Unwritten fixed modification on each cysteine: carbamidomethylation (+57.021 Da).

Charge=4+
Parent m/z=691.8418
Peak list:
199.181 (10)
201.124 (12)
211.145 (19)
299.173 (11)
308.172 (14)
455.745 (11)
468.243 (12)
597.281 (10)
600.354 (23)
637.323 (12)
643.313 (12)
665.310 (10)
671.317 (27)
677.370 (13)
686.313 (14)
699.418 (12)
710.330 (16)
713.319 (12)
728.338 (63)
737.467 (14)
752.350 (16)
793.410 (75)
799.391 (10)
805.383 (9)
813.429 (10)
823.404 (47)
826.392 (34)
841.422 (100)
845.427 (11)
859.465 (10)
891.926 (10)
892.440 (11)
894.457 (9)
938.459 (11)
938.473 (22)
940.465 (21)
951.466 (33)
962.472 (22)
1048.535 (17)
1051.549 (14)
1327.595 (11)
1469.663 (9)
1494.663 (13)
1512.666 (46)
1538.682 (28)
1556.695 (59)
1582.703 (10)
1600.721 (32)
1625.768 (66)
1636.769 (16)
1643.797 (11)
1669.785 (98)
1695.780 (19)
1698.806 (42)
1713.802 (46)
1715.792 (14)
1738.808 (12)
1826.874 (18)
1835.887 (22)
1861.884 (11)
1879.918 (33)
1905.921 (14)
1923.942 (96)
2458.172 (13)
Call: no reliable match
Measured neutral mass: 2763.338 Da

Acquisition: The sample under study is from Sordaria macrospora. Recorded for this sample: material: mycelium; medium: Sordaria Westergaard's medium with 50 nM biotin and 40 mg/L arginine; time: 4 days growth; treatment: biotin boost 10 µM, 30 min; extract: biotin affinity purification (Strep-Tactin). Digested with trypsin. The measurements were made on Q Exactive HF. Where isotope peaks gave a fragment's charge, it was converted to its singly charged m/z.